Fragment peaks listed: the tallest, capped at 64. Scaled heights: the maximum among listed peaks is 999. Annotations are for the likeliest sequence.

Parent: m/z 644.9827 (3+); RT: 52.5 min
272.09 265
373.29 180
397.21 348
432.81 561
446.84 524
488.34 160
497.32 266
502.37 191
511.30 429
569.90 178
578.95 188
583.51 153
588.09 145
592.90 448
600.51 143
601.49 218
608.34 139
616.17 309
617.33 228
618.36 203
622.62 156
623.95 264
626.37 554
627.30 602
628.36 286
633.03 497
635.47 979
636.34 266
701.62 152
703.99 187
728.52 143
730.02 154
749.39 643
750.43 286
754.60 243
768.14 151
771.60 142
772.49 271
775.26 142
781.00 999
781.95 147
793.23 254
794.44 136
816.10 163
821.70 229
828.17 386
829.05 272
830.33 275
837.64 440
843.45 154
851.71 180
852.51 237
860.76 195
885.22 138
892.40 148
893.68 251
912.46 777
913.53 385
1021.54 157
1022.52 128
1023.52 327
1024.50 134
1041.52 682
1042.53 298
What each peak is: 373.29 -> y3+ | 488.34 -> y4+ | 749.39 -> y6+ | 912.46 -> y7+ | 1041.52 -> y8+ | 703.99 -> y11++ | 768.14 -> y12++ | 793.23 -> b7+ | 397.21 -> b7++ | 892.40 -> b8+ | 446.84 -> b8++ | 1021.54 -> b9+ | 511.30 -> b9++ | 592.90 -> b10++ | 781.00 -> b13++ | 837.64 -> b14++ | 775.26 -> b7-H2O+ | 502.37 -> b9-H2O++ | 635.47 -> y5+ or y10++ | 750.43 -> y6+ 13C | 913.53 -> y7+ 13C | 1022.52 -> b9+ 13C | 1042.53 -> y8+ 13C
Rank 1: (-17.03)-QEGTKHEVEYNFDLLK - 0.99
Mods: cyclisation to pyroglutamate on the N-terminus; Mass error: -0.1 ppm; Matched intensity: 47%; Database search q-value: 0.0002; Neutral mass: 1931.926 Da

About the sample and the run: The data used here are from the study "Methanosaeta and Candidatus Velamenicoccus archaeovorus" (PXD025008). The proteins were cleaved with trypsin. The peptide ions were fragmented by CID; the mass spectrometer was LTQ Orbitrap Velos. Fragment masses are of low resolution, good to about 0.5 m/z.